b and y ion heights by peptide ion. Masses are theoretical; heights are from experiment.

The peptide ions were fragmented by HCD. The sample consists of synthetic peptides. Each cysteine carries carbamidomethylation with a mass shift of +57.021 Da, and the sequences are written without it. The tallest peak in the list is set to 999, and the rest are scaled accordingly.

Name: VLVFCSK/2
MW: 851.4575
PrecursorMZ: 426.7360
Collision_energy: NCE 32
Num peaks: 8
147.113 60 y1
213.160 500 b2
234.145 280 y2
312.228 10 b3
394.175 659 y3
541.244 709 y4
640.312 999 y5
753.396 280 y6

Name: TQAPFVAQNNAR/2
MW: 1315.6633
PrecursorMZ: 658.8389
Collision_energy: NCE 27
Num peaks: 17
175.119 20 y1
230.114 669 b2
301.151 420 b3
360.199 10 y3
460.241 10 y8^2+
474.242 50 y4
508.767 599 y9^2+
544.286 300 y10^2+
545.272 10 b5
602.300 110 y5
644.340 40 b6
673.338 330 y6
715.377 10 b7
772.406 180 y7
919.474 100 y8
1016.527 999 y9
1087.564 400 y10

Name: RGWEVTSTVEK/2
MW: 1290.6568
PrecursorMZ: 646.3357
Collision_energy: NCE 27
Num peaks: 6
147.113 666 y1
276.155 666 y2
375.224 333 y3
917.448 666 b8
1016.516 999 b9
1145.559 999 b10

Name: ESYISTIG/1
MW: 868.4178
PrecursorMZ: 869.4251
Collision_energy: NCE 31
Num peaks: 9
189.123 131 y2
217.082 192 b2
290.171 20 y3
377.203 30 y4
380.145 999 b3
490.287 10 y5
493.229 444 b4
580.261 50 b5
681.309 20 b6

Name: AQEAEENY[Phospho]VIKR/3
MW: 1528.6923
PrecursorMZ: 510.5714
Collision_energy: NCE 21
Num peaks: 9
200.103 260 b2
329.146 50 b3
400.183 10 b4
436.723 10 y6^2+
501.244 30 y7^2+
565.766 80 y8^2+
601.284 300 y9^2+
665.806 999 y10^2+
729.835 10 y11^2+

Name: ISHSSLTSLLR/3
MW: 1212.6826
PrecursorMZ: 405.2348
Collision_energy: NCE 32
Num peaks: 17
175.119 360 y1
201.123 100 b2
201.147 10 y3^2+
288.203 480 y2
295.187 10 y5^2+
338.182 90 b3
401.287 370 y3
407.209 60 b8^2+
425.214 70 b4
488.319 999 y4
507.291 10 y9^2+
512.246 160 b5
589.367 370 y5
625.330 60 b6
702.451 20 y6
789.483 30 y7
876.515 50 y8

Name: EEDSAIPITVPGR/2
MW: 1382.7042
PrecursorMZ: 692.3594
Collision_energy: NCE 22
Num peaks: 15
259.092 20 b2
329.193 150 y3
370.227 20 y7^2+
374.119 20 b3
426.769 10 y8^2+
428.262 30 y4
529.309 40 y5
532.189 160 b5
645.273 270 b6
739.446 999 y7
852.530 70 y8
923.567 20 y9
1010.599 10 y10
1055.526 20 b10
1125.626 20 y11

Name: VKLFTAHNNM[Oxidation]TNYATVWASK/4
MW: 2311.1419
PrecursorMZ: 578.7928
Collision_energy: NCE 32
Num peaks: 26
147.113 160 y1
228.171 260 b2
234.145 320 y2
246.134 10 y4^2+
295.668 40 y5^2+
305.182 380 y3
341.255 110 b3
391.534 70 b10^3+
399.237 20 b7^2+
425.217 10 b11^3+
463.243 40 y8^2+
488.323 20 b4
491.261 889 y4
513.280 260 b9^2+
517.586 70 b13^3+
570.788 70 y10^2+
586.798 270 b10^2+
590.330 340 y5
637.322 110 b11^2+
691.377 999 y6
694.343 589 b12^2+
762.414 410 y7
775.875 180 b13^2+
811.393 60 b14^2+
925.478 130 y8
1025.553 20 b9

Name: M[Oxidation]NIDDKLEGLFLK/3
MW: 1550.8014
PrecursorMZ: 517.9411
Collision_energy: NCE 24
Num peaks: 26
147.113 120 y1
260.197 70 y2
262.086 260 b2
367.163 20 b6^2+
375.170 180 b3
407.265 100 y3
410.252 80 y7^2+
423.705 30 b7^2+
474.300 100 y8^2+
488.226 80 b8^2+
490.197 120 b4
516.737 10 b9^2+
520.349 30 y4
531.813 509 y9^2+
573.279 40 b10^2+
577.371 390 y5
589.327 999 y10^2+
605.224 50 b5
645.869 719 y11^2+
646.813 20 b11^2+
702.890 370 y12^2+
706.413 350 y6
733.319 60 b6
819.497 150 y7
846.403 20 b7
1145.551 10 b10